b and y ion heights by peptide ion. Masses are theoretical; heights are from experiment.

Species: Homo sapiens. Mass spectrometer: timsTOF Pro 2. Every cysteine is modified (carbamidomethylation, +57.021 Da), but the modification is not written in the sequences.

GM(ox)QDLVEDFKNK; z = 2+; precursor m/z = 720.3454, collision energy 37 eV
mz: 261.156 height: 8457 annotation: y2; mz: 333.123 height: 10000 annotation: b3; mz: 448.150 height: 7222 annotation: b4; mz: 536.319 height: 7036 annotation: y4; mz: 561.234 height: 679 annotation: b5;
mz: 651.346 height: 6606 annotation: y5; mz: 660.302 height: 4814 annotation: b6; mz: 780.389 height: 2964 annotation: y6; mz: 879.457 height: 4443 annotation: y7; mz: 992.541 height: 1235 annotation: y8;
mz: 1051.440 height: 6543 annotation: b9; mz: 1107.568 height: 3889 annotation: y9; mz: 1179.535 height: 7471 annotation: b10; mz: 1235.627 height: 5493 annotation: y10

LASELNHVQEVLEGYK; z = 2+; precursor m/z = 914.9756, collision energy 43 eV
mz: 367.198 height: 6562 annotation: y3; mz: 401.203 height: 6880 annotation: b4; mz: 496.240 height: 6240 annotation: y4; mz: 514.287 height: 4204 annotation: b5; mz: 609.324 height: 7007 annotation: y5;
mz: 628.330 height: 6240 annotation: b6; mz: 708.393 height: 5542 annotation: y6; mz: 765.389 height: 4651 annotation: b7; mz: 837.435 height: 10000 annotation: y7; mz: 864.457 height: 2292 annotation: b8;
mz: 965.494 height: 4651 annotation: y8; mz: 1064.562 height: 4521 annotation: y9; mz: 1201.621 height: 3120 annotation: y10; mz: 1220.627 height: 4077 annotation: b11; mz: 1315.664 height: 1910 annotation: y11;
mz: 1333.711 height: 3184 annotation: b12; mz: 1428.748 height: 4141 annotation: y12

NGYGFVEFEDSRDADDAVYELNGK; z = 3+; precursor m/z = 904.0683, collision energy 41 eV
mz: 318.177 height: 5835 annotation: y3; mz: 335.135 height: 10000 annotation: b3; mz: 392.156 height: 6528 annotation: b4; mz: 411.721 height: 6206 annotation: y7++; mz: 431.261 height: 8286 annotation: y4;
mz: 539.225 height: 5044 annotation: b5; mz: 560.304 height: 4629 annotation: y5; mz: 638.293 height: 4583 annotation: b6; mz: 723.367 height: 7544 annotation: y6; mz: 758.821 height: 6479 annotation: b13++;
mz: 767.336 height: 4443 annotation: b7; mz: 776.866 height: 5415 annotation: y14++; mz: 794.339 height: 5786 annotation: b14++; mz: 822.436 height: 3147 annotation: y7; mz: 834.379 height: 6157 annotation: y15++;
mz: 893.473 height: 4629 annotation: y8; mz: 898.900 height: 6021 annotation: y16++; mz: 914.404 height: 4028 annotation: b8; mz: 944.885 height: 4307 annotation: b17++; mz: 972.435 height: 5972 annotation: y17++;
mz: 994.419 height: 4675 annotation: b18++; mz: 1008.500 height: 3982 annotation: y9; mz: 1036.956 height: 5601 annotation: y18++; mz: 1043.447 height: 4954 annotation: b9; mz: 1086.490 height: 9028 annotation: y19++;
mz: 1123.527 height: 4260 annotation: y10; mz: 1140.472 height: 417 annotation: b20++; mz: 1158.474 height: 1573 annotation: b10; mz: 1160.024 height: 5278 annotation: y20++; mz: 1188.535 height: 9443 annotation: y21++;
mz: 1194.564 height: 3425 annotation: y11; mz: 1245.506 height: 4307 annotation: b11; mz: 1270.067 height: 2593 annotation: y22++; mz: 1298.577 height: 6851 annotation: y23++; mz: 1309.591 height: 3936 annotation: y12;
mz: 1667.751 height: 4675 annotation: y15

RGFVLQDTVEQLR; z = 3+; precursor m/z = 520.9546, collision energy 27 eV
mz: 361.198 height: 1633 annotation: b3; mz: 408.722 height: 4622 annotation: b7++; mz: 416.262 height: 4583 annotation: y3; mz: 460.267 height: 8687 annotation: b4; mz: 494.757 height: 10000 annotation: y8++;
mz: 545.304 height: 2351 annotation: y4; mz: 573.351 height: 4980 annotation: b5; mz: 644.373 height: 5337 annotation: y5; mz: 701.409 height: 3625 annotation: b6; mz: 745.420 height: 4263 annotation: y6;
mz: 816.436 height: 5498 annotation: b7; mz: 860.447 height: 1235 annotation: y7; mz: 917.484 height: 3506 annotation: b8; mz: 988.506 height: 3665 annotation: y8; mz: 1016.552 height: 2430 annotation: b9;
mz: 1145.595 height: 2032 annotation: b10

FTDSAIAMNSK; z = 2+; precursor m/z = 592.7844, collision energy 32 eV
mz: 348.188 height: 5972 annotation: y3; mz: 364.150 height: 10000 annotation: b3; mz: 479.228 height: 5972 annotation: y4; mz: 550.265 height: 8633 annotation: y5; mz: 734.387 height: 5034 annotation: y7;
mz: 821.419 height: 7192 annotation: y8; mz: 936.445 height: 4531 annotation: y9; mz: 1037.493 height: 6763 annotation: y10

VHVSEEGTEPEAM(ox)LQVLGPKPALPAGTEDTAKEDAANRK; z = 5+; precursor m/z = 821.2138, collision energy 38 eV
mz: 237.135 height: 4622 annotation: b2; mz: 336.203 height: 4434 annotation: b3; mz: 533.246 height: 6885 annotation: b10++; mz: 552.278 height: 5801 annotation: b5; mz: 552.294 height: 10000 annotation: y10++;
mz: 559.331 height: 8633 annotation: y5; mz: 597.767 height: 3867 annotation: b11++; mz: 674.329 height: 1746 annotation: y12++; mz: 738.342 height: 519 annotation: b7; mz: 763.346 height: 8540 annotation: b14++;
mz: 837.408 height: 5708 annotation: y16++; mz: 839.389 height: 4341 annotation: b8; mz: 929.469 height: 5142 annotation: y18++; mz: 968.432 height: 3538 annotation: b9